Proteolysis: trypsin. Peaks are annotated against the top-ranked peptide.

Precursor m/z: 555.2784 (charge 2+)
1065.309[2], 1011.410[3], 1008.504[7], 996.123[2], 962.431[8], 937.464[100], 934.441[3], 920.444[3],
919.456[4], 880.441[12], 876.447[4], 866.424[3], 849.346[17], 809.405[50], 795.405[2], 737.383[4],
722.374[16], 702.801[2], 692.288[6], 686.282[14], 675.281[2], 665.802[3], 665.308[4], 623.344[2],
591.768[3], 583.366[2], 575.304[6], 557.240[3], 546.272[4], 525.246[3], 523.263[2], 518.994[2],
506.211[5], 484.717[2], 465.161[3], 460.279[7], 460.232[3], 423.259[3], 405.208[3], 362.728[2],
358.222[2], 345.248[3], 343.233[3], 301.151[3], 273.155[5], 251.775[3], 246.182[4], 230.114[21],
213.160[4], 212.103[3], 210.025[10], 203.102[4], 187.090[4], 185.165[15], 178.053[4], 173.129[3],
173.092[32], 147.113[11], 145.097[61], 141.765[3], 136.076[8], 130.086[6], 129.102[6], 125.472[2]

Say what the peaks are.
y1 = 147.113, y2 = 246.182, y3 = 345.248, y4 = 460.279, y5 = 575.304, y6 = 722.374, y7 = 809.405, y7^2+ = 405.208, y8 = 880.441, y9 = 937.464, y10 = 1008.504, b2 = 173.092, b3 = 230.114, b4 = 301.151, y1-H2O = 129.102, y1-NH3 = 130.086, y9-H2O = 919.456, y9-NH3 = 920.444, y9-H2O^2+ = 460.232, b3-H2O = 212.103, a2 = 145.097, a4 = 273.155, prec-H2O^2+ = 546.272, SFDD internal = 465.161

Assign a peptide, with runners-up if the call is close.
TAGASFDDVVK
Estimated confidence: 99%
Alternatives: none close

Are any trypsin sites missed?
None present.